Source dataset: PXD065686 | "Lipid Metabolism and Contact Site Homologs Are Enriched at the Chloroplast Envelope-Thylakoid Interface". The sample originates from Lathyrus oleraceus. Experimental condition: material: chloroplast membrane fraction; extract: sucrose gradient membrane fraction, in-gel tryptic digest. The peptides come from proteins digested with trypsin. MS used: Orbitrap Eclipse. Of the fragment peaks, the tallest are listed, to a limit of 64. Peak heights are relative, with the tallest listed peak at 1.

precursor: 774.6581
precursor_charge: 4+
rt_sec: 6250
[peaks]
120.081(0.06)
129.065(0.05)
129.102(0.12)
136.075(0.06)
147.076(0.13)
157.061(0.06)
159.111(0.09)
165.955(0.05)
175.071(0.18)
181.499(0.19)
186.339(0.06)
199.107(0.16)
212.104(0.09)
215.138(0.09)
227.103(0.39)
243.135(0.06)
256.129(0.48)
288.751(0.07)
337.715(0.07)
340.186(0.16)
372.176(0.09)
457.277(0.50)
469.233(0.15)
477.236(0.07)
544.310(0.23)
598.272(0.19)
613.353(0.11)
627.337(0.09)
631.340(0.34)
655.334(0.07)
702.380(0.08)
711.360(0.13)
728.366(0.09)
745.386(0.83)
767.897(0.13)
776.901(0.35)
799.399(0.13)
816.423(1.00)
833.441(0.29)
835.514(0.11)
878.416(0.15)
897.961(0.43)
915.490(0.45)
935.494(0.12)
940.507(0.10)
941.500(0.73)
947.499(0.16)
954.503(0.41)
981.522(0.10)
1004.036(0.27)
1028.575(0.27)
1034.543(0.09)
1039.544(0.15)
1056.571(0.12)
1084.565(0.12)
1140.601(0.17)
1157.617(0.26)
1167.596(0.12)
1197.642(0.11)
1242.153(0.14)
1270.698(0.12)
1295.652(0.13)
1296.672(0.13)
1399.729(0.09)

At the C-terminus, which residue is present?
It is lysine (K).

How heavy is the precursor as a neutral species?
3094.603 Da, which is the difference m/z − 1.00728 multiplied by 4.

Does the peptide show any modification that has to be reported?
No modification to report.

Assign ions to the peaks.
457.277 y_4 | 544.310 y_5 +S | 631.340 y_6 +S | 745.386 y_7 +N | 816.423 y_8 +A | 915.490 y_9 +V | 1028.575 y_10 +I | 1157.617 y_11 +E | 1270.698 y_12 +I | 1399.729 y_13 +E | 935.494 y_17 2+ | 1056.571 y_19 2+ +NK | 1242.153 y_22 2+ +EEL | 941.500 y_25 3+ +PEI | 175.071 b_2 +SS | 1140.601 b_20 2+ | 129.102 y_1-H2O | 728.366 y_7-NH3 | 799.399 y_8-NH3 | 627.337 y_12-NH3 2+ | 157.061 b_2-H2O | 256.129 b_3-H2O | 1167.596 b_21-NH3 2+ | 147.076 a_2 | 199.107 int PE-CO | 212.104 int PN | 215.138 int EI-CO | 227.103 int PE | 243.135 int EI | 340.186 int PEI | 372.176 int EIE | 469.233 int PEIE | 598.272 int PEIEE | 711.360 int PEIEEL

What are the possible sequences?
SSVPEIEELNKDVQKEIEIVANSSPNVK [near certain, 99%]

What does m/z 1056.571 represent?
The peak at m/z 1056.571 is the ion y_19 2+, which here means the last 19 residues (NKDVQKEIEIVANSSPNVK), charge 2+.

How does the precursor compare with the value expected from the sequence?
Compared with the calculated m/z (774.6581), the error amounts to 0.0 ppm.